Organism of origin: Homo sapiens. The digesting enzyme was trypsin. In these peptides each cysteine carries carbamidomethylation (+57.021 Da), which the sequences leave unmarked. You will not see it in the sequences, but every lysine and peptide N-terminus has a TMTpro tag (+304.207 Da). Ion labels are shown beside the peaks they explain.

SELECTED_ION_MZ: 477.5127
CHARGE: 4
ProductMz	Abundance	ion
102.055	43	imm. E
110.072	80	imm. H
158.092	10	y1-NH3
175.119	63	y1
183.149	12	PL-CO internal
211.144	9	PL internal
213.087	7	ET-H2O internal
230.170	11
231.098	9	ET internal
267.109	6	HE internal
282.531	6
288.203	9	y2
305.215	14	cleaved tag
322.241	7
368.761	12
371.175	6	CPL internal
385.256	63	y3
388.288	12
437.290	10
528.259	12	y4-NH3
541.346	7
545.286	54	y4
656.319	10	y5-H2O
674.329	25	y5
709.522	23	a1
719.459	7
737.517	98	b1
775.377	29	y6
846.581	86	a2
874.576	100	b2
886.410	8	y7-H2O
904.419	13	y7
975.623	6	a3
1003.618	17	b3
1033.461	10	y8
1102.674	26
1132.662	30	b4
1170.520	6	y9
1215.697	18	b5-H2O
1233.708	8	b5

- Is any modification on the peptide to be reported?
  Nope.

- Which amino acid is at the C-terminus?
  Arginine, R.

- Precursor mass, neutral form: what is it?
  Subtract 1.00728 from the m/z and multiply the result by 4: 1906.022 Da.

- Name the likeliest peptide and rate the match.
  1. KHEETECPLR - firm